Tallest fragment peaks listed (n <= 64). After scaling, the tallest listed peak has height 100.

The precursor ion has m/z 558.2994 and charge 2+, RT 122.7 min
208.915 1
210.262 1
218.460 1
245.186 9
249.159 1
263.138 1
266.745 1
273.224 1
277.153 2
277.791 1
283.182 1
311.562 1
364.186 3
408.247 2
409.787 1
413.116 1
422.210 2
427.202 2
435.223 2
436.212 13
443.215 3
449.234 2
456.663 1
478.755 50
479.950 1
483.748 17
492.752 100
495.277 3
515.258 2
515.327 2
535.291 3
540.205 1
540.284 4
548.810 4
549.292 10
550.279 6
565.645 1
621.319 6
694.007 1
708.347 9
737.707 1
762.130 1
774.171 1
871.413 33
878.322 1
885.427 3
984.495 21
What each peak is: y_2 245.186, y_3 408.247, y_4 495.277, b_4 550.279, b_5 621.319, b_6 708.347, b_7 871.413, b_7++ 436.212, b_8 984.495, b_8++ 492.752, b_7-H2O++ 427.202, b_8-H2O++ 483.748, precursor-H2O++ 549.292, int. YL-CO 249.159, int. YV 263.138, int. YL 277.153, int. SYL 364.186, int. ASYL 435.223
Top candidate: MRYVASYLL 99%
Calculated mass: 1114.5845 Da
Error: -0.2 ppm
Intensity explained: 71%
Bond coverage: 5 of 8
Protein match: Large ribosomal subunit protein P2 (RPLP2, P05387)
Protein positions: 1-9
Taxon: Homo sapiens

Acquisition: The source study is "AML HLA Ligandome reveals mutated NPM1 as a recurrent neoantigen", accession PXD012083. Sample origin: Homo sapiens. Peptides analyzed as is, no protease digest. The method of fragmentation was CID.